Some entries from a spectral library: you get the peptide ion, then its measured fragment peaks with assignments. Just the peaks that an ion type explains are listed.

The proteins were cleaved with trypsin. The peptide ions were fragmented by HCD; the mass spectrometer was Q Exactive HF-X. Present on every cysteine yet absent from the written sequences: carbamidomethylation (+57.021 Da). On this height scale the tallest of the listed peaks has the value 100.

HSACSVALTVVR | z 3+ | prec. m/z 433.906
110.073 22 imm H
159.115 11 int SV-CO
175.121 40 y1
187.110 24 int SV
197.131 22 int LT-H2O
215.142 17 int LT
225.101 18 b2
257.164 12 y2-NH3
258.148 17 int SVA
274.191 18 y2
296.140 10 b3
312.636 9 b6-H2O^2
320.715 10 y6-H2O^2
373.261 27 y3
456.173 20 b4
474.310 100 y4
525.194 48 b5-H2O
543.205 49 b5
587.396 59 y5
624.264 23 b6-H2O
640.424 14 y6-H2O
642.274 24 b6
658.433 91 y6
713.314 26 b7
Certainty: very high, 99%

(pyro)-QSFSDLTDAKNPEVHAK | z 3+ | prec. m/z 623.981
110.073 5 imm H
120.083 71 imm F
129.104 100 y1-H2O
130.088 3 y1-NH3
147.115 8 y1
200.142 4 y2-H2O
201.126 8 y2-NH3
218.153 5 y2
318.149 3 a3
328.134 5 b3-H2O
330.170 3 int DLT
340.695 6 y6^2
346.145 7 b3
355.213 7 y3
433.176 5 b4
454.284 4 y4
497.286 6 y9^2
530.190 5 b5-H2O
534.277 10 int PEVHA
548.205 4 b5
554.802 5 y10^2
596.812 3 y11-NH3^2
605.326 18 y11^2
661.866 12 y12^2
680.385 17 y6
719.380 13 y13^2
754.386 5 y14-NH3^2
762.895 20 y14^2
794.425 11 y7
922.523 3 y8
1091.554 32 y10-NH3
Certainty: very high, 99%

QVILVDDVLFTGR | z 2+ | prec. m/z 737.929
101.073 19 a1
175.121 18 y1
185.167 14 int VI-CO
199.184 10 int IL-CO
200.142 99 a2
210.127 41 b2-H2O
211.111 11 b2-NH3
213.163 11 int VI
227.178 11 int IL
228.137 93 b2
323.212 35 b3-H2O
324.195 35 b3-NH3
333.193 14 y3
341.223 48 b3
436.299 14 b4-H2O
437.282 27 b4-NH3
454.309 15 b4
480.263 23 y4
593.349 24 y5
692.419 28 y6
728.921 52 prec-H2O^2
807.447 27 y7
922.474 100 y8
1021.544 90 y9
1134.630 81 y10
1247.717 74 y11
Certainty: very high, 99%

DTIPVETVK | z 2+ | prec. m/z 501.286
129.104 23 y1-H2O
130.088 8 y1-NH3
147.115 18 y1
189.089 16 a2
199.074 14 b2-H2O
217.085 25 b2
312.159 17 b3-H2O
326.175 10 int PVE
336.704 24 y6^2
347.233 8 y3
409.214 10 b4-H2O
427.224 12 b4
476.278 9 y4
508.283 11 b5-H2O
526.295 7 b5
654.389 4 y6-H2O
672.402 100 y6
785.488 8 y7
Certainty: very high, 99%